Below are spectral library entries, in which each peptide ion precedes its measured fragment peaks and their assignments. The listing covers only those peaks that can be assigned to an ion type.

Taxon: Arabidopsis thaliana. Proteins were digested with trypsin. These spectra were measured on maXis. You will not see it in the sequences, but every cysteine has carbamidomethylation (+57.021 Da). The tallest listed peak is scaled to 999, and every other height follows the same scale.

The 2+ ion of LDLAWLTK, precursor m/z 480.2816
m/z=229.119 | rel=805 | ion=b2+; m/z=248.162 | rel=999 | ion=y2+; m/z=300.156 | rel=876 | ion=internal DLA; m/z=343.231 | rel=109 | ion=y3-H2O+; m/z=361.241 | rel=323 | ion=y3+; m/z=371.207 | rel=845 | ion=internal LAW; m/z=413.245 | rel=121 | ion=b4+; m/z=472.254 | rel=219 | ion=internal AWLT;
m/z=486.233 | rel=328 | ion=internal DLAW; m/z=547.325 | rel=651 | ion=y4+; m/z=618.362 | rel=514 | ion=y5+; m/z=731.440 | rel=205 | ion=y6+; m/z=846.470 | rel=125 | ion=y7+
Confidence: 99%

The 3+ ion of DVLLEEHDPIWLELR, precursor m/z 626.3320
m/z=215.102 | rel=118 | ion=b2+; m/z=243.133 | rel=64 | ion=internal LE; m/z=253.094 | rel=94 | ion=internal HD; m/z=288.206 | rel=263 | ion=y2+; m/z=328.185 | rel=120 | ion=b3+; m/z=382.135 | rel=65 | ion=internal EHD; m/z=396.153 | rel=43 | ion=internal EEH; m/z=417.245 | rel=191 | ion=y3+;
m/z=509.238 | rel=78 | ion=internal LEEH; m/z=511.178 | rel=152 | ion=internal EEHD; m/z=530.327 | rel=306 | ion=y4+; m/z=589.821 | rel=50 | ion=y9++; m/z=654.344 | rel=43 | ion=y10++; m/z=709.864 | rel=59 | ion=y11-H2O++; m/z=716.409 | rel=999 | ion=y5+; m/z=718.859 | rel=147 | ion=y11++;
m/z=775.404 | rel=195 | ion=y12++; m/z=829.496 | rel=40 | ion=y6+; m/z=831.948 | rel=134 | ion=y13++; m/z=926.546 | rel=330 | ion=y7+; m/z=951.442 | rel=390 | ion=b8+; m/z=1041.569 | rel=62 | ion=y8+; m/z=1048.502 | rel=42 | ion=b9+
Confidence: 99%

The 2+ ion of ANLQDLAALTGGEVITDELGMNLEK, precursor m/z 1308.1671
m/z=276.153 | rel=62 | ion=y2+; m/z=299.170 | rel=36 | ion=b3+; m/z=389.239 | rel=205 | ion=y3+; m/z=427.228 | rel=38 | ion=b4+; m/z=503.281 | rel=597 | ion=y4+; m/z=542.256 | rel=155 | ion=b5+; m/z=634.321 | rel=185 | ion=y5+; m/z=638.315 | rel=74 | ion=b6-NH3+;
m/z=655.339 | rel=236 | ion=b6+; m/z=691.342 | rel=845 | ion=y6+; m/z=708.369 | rel=41 | ion=b7-H2O+; m/z=709.353 | rel=291 | ion=b7-NH3+; m/z=726.377 | rel=557 | ion=b7+; m/z=779.401 | rel=32 | ion=b8-H2O+; m/z=780.388 | rel=215 | ion=b8-NH3+; m/z=797.416 | rel=477 | ion=b8+;
m/z=804.424 | rel=241 | ion=y7+; m/z=892.487 | rel=33 | ion=b9-H2O+; m/z=893.470 | rel=287 | ion=b9-NH3+; m/z=910.498 | rel=999 | ion=b9+; m/z=933.471 | rel=182 | ion=y8+; m/z=993.530 | rel=291 | ion=b10-H2O+; m/z=1011.546 | rel=725 | ion=b10+; m/z=1048.503 | rel=188 | ion=y9+;
m/z=1050.560 | rel=103 | ion=b11-H2O+; m/z=1068.565 | rel=176 | ion=b11+; m/z=1125.587 | rel=67 | ion=b12+; m/z=1149.549 | rel=654 | ion=y10+; m/z=1254.633 | rel=394 | ion=b13+; m/z=1262.627 | rel=515 | ion=y11+; m/z=1299.155 | rel=899 | ion=precursor-H2O++; m/z=1353.701 | rel=387 | ion=b14+;
m/z=1361.699 | rel=302 | ion=y12+; m/z=1466.789 | rel=431 | ion=b15+; m/z=1490.745 | rel=142 | ion=y13+; m/z=1547.757 | rel=371 | ion=y14+; m/z=1567.834 | rel=40 | ion=b16+; m/z=1604.783 | rel=867 | ion=y15+; m/z=1682.851 | rel=34 | ion=b17+; m/z=1705.829 | rel=874 | ion=y16+;
m/z=1811.914 | rel=88 | ion=b18+; m/z=1818.918 | rel=431 | ion=y17+; m/z=1889.954 | rel=414 | ion=y18+; m/z=1924.983 | rel=297 | ion=b19+; m/z=1960.987 | rel=187 | ion=y19+; m/z=1982.000 | rel=38 | ion=b20+
Confidence: 99%